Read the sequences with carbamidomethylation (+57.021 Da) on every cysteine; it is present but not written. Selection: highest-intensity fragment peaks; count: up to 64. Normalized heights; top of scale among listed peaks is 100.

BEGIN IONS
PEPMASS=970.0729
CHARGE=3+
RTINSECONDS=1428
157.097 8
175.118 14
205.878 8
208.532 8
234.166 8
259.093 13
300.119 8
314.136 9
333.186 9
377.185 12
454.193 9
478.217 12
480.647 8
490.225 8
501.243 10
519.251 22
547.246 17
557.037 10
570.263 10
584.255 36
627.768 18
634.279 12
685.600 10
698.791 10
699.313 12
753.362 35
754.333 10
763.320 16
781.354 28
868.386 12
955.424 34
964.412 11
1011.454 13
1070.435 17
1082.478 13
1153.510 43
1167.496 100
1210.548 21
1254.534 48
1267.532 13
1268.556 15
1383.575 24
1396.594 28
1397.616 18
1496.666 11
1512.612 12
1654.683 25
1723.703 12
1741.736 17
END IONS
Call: no peptide assigned

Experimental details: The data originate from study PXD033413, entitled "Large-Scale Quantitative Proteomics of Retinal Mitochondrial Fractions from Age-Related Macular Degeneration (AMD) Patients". Sample from Homo sapiens. Conditions of this sample: material: retinal pigment epithelium, organelle-enriched fraction; clinical group: no AMD (Minnesota Grading System stage 1). Digestion protease: trypsin. Measured on Orbitrap Fusion Lumos.